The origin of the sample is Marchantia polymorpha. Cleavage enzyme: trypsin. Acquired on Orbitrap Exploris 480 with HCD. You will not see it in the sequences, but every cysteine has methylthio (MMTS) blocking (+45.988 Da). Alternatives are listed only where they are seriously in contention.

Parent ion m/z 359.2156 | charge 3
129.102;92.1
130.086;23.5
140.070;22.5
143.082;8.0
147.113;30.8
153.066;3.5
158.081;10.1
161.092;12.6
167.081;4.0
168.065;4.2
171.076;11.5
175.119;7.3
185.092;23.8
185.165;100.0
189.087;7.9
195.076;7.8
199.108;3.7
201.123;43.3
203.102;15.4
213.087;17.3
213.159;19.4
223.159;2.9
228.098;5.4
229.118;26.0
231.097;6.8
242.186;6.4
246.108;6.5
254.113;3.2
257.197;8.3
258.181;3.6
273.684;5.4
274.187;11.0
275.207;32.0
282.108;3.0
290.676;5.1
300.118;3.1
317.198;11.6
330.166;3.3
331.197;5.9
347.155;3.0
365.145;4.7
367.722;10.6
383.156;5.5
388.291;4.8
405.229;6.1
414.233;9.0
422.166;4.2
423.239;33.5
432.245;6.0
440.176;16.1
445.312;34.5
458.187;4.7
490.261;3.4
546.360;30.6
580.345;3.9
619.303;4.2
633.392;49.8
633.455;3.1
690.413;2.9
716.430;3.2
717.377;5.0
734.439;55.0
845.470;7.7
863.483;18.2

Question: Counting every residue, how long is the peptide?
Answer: 10 amino acid residues.

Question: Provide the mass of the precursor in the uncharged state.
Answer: The neutral mass is 1074.625 Da, from (m/z − 1.00728) × 3.

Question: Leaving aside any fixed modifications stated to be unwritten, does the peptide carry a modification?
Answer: No reportable modification.

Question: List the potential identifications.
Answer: LVETSTGLKK
ID confidence: 0.99
Alternatives: n/a

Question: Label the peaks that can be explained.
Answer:
147.113 y_1 +K
275.207 y_2 +K
388.291 y_3 +L
445.312 y_4 +G
223.159 y_4++
546.360 y_5 +T
273.684 y_5++
633.392 y_6 +S
317.198 y_6++
734.439 y_7 +T
367.722 y_7++
863.483 y_8 +E
432.245 y_8++
213.159 b_2 +LV
129.102 y_1-H2O
130.086 y_1-NH3
257.197 y_2-H2O
258.181 y_2-NH3
716.430 y_7-H2O
845.470 y_8-H2O
423.239 y_8-H2O++
185.165 a_2
161.092 internal-TS-CO
171.076 internal-TS-H2O
189.087 internal-TS
201.123 internal-VE-CO
203.102 internal-ET-CO
213.087 internal-ET-H2O
228.098 internal-STG-H2O
229.118 internal-VE
231.097 internal-ET
242.186 internal-LK
246.108 internal-STG
330.166 internal-VET
347.155 internal-TSTG

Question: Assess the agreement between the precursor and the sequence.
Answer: The error is -3.3 ppm relative to the theoretical m/z of 359.2168.